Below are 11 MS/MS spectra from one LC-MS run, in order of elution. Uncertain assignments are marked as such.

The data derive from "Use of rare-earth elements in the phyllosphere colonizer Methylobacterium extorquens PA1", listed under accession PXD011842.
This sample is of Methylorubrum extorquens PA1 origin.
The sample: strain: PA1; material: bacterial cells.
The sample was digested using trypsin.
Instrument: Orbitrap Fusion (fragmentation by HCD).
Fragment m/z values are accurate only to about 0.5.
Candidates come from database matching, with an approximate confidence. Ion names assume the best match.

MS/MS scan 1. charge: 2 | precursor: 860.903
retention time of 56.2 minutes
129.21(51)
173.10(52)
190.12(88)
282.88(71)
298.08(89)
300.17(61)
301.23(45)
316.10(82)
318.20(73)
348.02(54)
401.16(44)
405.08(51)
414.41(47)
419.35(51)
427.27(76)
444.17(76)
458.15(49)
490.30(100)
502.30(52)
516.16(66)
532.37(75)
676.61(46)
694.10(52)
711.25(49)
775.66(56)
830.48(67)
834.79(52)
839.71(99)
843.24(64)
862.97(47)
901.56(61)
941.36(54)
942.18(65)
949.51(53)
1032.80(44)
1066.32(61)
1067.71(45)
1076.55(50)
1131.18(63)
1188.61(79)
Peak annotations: [(190.12, "y1"), (298.08, "b3-H2O"), (300.17, "y2-H2O"), (316.10, "b3"), (318.20, "y2"), (405.08, "y3"), (502.30, "b4"), (1188.61, "b10")]
Ranked matches:
1. ADEWKVDC[Carbamidomethyl]AIAGSQK[Carbamyl] | very low

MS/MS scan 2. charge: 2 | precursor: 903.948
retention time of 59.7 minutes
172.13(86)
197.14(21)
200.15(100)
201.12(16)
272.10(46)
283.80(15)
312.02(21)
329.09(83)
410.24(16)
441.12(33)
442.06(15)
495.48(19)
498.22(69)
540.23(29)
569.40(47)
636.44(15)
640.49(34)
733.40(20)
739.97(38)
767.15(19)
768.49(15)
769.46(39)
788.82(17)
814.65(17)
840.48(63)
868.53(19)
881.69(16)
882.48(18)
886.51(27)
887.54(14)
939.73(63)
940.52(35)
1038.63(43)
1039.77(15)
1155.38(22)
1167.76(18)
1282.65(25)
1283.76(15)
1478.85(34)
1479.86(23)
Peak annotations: [(172.13, "a2"), (200.15, "b2"), (272.10, "y2"), (329.09, "b3"), (498.22, "y4"), (569.40, "y5"), (640.49, "y6"), (739.97, "y14 2+"), (769.46, "y7 or b7"), (840.48, "y8"), (868.53, "b8"), (939.73, "y9"), (1038.63, "y10"), (1039.77, "y10 M+1"), (1167.76, "y11"), (1282.65, "y12"), (1283.76, "y12 M+1"), (1478.85, "y14"), (1479.86, "y14 M+1")]
Ranked matches:
1. [Carbamidomethyl]-AAEPVDEVVAEAAPEPR | moderate

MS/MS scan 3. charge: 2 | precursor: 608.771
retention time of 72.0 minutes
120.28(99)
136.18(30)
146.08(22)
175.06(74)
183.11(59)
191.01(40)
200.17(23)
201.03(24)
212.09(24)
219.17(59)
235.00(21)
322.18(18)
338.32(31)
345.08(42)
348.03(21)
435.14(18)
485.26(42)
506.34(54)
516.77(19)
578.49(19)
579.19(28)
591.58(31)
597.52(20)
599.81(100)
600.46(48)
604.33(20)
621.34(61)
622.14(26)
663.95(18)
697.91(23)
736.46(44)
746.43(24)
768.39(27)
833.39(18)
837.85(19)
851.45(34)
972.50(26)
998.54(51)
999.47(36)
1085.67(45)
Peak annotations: [(120.28, "immonium F"), (175.06, "y1"), (191.01, "a2"), (201.03, "b2-H2O"), (219.17, "b2"), (322.18, "y2"), (338.32, "a3"), (506.34, "y4"), (599.81, "precursor-H2O 2+"), (604.33, "y5-NH3"), (621.34, "y5"), (736.46, "y6"), (833.39, "y7-H2O"), (851.45, "y7"), (998.54, "y8"), (999.47, "y8 M+1"), (1085.67, "y9")]
Ranked matches:
1. MSFDDN[Deamidated]ALFR | very high
Calculated mass: 1215.5230 Da
Explained intensity: 56%
Protein: Succinate--CoA ligase [ADP-forming] subunit beta (mtkA, A0A1S1P402)

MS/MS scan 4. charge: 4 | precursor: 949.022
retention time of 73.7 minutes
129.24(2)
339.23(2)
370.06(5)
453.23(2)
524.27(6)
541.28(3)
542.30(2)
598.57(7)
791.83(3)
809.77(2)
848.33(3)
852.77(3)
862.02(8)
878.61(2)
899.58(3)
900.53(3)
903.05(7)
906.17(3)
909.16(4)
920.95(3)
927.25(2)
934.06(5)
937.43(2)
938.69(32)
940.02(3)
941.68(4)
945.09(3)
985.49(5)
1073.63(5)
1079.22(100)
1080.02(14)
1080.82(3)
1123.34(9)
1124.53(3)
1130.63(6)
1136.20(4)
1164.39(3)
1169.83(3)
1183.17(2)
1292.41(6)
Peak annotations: [(598.57, "y11 2+"), (909.16, "y18-H2O 2+"), (1079.22, "y31 3+"), (1123.34, "y22 2+"), (1164.39, "b23 2+"), (1292.41, "y25 2+")]
Ranked matches:
1. [Carbamyl]-AASGTKPNALQQPLKPSPELAAIVGDNPLPRGEVVSK | very low
2. AASGTK[Carbamyl]PNALQQPLKPSPELAAIVGDNPLPRGEVVSK | very low
The doubt is over which residue is modified.

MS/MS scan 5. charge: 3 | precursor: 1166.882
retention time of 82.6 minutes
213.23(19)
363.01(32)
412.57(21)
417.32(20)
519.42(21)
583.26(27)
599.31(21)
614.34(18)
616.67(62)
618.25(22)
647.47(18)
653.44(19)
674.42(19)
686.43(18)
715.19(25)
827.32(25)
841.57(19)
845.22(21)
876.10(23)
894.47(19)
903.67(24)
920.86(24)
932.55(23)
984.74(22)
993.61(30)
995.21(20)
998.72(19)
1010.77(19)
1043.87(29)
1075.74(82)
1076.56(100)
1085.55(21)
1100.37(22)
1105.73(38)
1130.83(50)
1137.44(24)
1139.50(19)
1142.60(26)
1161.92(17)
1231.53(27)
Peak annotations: [(616.67, "y11 2+"), (618.25, "y5"), (932.55, "y8"), (998.72, "y18 2+"), (1075.74, "y20 2+"), (1139.50, "y21 2+"), (1231.53, "y11")]
Ranked matches:
1. ELGPQGITVNLVQPGSTDTDMNPSN[Deamidated]GEQSDLQR | low

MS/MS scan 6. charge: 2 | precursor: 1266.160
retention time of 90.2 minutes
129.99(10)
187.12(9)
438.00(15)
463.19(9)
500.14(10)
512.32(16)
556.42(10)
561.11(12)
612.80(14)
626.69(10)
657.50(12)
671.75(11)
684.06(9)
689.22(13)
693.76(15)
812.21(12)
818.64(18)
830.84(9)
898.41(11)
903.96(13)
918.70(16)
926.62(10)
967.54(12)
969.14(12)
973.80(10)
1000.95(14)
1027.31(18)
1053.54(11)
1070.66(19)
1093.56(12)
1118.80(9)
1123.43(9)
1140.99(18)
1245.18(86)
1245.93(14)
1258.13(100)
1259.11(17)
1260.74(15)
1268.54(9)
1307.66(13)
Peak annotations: -
Ranked matches: unassigned

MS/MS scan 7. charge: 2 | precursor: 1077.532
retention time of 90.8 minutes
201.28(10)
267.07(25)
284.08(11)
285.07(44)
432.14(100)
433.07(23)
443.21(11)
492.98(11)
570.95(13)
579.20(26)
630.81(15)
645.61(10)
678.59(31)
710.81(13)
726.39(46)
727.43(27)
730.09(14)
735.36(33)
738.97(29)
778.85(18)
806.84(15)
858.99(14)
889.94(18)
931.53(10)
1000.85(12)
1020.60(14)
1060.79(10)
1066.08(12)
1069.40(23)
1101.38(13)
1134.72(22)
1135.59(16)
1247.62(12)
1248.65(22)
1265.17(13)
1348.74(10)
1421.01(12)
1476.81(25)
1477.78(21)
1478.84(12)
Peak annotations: [(267.07, "b3-H2O"), (285.07, "b3"), (432.14, "b4"), (433.07, "b4 M+1"), (579.20, "b5"), (678.59, "b6"), (710.81, "y13 2+"), (726.39, "y7"), (727.43, "y7 M+1"), (730.09, "y14-H2O 2+"), (735.36, "b7"), (738.97, "y14 2+"), (1020.60, "y9 or b10"), (1134.72, "b11 or y10"), (1247.62, "y11"), (1248.65, "b12-NH3"), (1348.74, "y12"), (1476.81, "y14"), (1477.78, "y14 M+1")]
Ranked matches:
1. [Formyl]-AGQFFVGATLNMYPGPKGDR | high
Calculated mass: 2153.0364 Da
Explained intensity: 66%

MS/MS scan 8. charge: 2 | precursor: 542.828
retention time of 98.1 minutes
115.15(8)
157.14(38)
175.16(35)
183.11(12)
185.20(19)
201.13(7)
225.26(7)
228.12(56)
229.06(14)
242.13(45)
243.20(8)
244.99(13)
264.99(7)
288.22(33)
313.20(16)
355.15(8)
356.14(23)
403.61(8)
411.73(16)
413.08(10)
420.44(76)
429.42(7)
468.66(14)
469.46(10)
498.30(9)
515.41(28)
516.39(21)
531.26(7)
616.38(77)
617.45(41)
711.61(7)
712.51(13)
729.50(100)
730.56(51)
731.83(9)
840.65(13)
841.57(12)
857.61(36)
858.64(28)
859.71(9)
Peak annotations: -
Ranked matches: not identified

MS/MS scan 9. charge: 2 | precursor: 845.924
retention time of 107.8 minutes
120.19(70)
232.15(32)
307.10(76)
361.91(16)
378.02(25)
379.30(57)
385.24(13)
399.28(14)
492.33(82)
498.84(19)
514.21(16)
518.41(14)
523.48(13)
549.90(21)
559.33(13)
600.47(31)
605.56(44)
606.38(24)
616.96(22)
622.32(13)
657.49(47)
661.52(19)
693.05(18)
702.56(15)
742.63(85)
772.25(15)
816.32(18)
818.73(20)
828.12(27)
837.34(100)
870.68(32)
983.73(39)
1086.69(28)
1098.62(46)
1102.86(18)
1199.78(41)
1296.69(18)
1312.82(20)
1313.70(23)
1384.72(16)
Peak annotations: [(120.19, "immonium F"), (232.15, "y2"), (307.10, "b2"), (378.02, "b3"), (379.30, "y3"), (492.33, "b4 or y4"), (549.90, "y9 2+"), (600.47, "y10 2+ or b10 2+"), (605.56, "y5"), (657.49, "y11 2+"), (693.05, "y12 2+"), (742.63, "y6"), (837.34, "precursor-H2O 2+"), (870.68, "y7"), (983.73, "y8"), (1086.69, "b9"), (1098.62, "y9"), (1199.78, "y10"), (1296.69, "y11-NH3"), (1312.82, "b11"), (1313.70, "y11"), (1384.72, "y12")]
Ranked matches:
1. [Formyl]-MFANTDLQHLLFGR | moderate

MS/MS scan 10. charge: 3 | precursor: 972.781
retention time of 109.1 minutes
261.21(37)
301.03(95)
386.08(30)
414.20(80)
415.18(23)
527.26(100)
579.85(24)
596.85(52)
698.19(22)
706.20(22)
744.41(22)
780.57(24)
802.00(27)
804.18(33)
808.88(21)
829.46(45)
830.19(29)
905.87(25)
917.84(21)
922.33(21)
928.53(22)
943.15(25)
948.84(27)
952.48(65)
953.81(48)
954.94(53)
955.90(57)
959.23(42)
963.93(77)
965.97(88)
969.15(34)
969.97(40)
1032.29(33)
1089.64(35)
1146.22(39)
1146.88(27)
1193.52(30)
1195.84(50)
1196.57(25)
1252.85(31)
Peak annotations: [(301.03, "b3"), (414.20, "b4"), (415.18, "b4 M+1"), (527.26, "b5"), (596.85, "y9 2+"), (804.18, "y13 2+"), (953.81, "y15 2+"), (1032.29, "y17 2+"), (1089.64, "y18 2+"), (1146.22, "y19 2+"), (1195.84, "y20 2+"), (1196.57, "b11")]
Ranked matches:
1. [Carbamyl]-AEGLIVLDGVWNDIADPEGC[Carbamidomethyl]REEC[Carbamidomethyl]R | very low

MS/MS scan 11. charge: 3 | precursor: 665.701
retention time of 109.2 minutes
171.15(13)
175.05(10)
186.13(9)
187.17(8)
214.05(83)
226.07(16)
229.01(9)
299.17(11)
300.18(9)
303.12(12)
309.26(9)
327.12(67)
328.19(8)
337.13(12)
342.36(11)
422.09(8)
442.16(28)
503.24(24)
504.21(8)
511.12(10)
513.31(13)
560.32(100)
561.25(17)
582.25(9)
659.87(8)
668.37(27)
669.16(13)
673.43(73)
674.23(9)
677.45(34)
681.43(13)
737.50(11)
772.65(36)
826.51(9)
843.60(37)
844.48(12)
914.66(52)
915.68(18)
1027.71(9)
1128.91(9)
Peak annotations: [(175.05, "y1"), (186.13, "a2"), (214.05, "b2"), (299.17, "a3"), (303.12, "y2"), (309.26, "b3-H2O"), (327.12, "b3"), (337.13, "y6 2+"), (422.09, "y8 2+"), (442.16, "b4"), (503.24, "y4"), (504.21, "y4 M+1"), (513.31, "b5"), (560.32, "y5"), (561.25, "y5 M+1"), (659.87, "precursor-H2O 3+"), (668.37, "y13-H2O 2+"), (673.43, "y6"), (677.45, "y13 2+"), (772.65, "y7"), (843.60, "y8"), (844.48, "y8 M+1"), (914.66, "y9"), (915.68, "y9 M+1"), (1027.71, "y10"), (1128.91, "y11")]
Ranked matches:
1. [Carbamyl]-GLLDAEPQTLAAVIGTVQR | high
Calculated mass: 1994.0797 Da
Explained intensity: 83%
Protein: HIT family protein (BK022_20200, A0A1S1P5V0)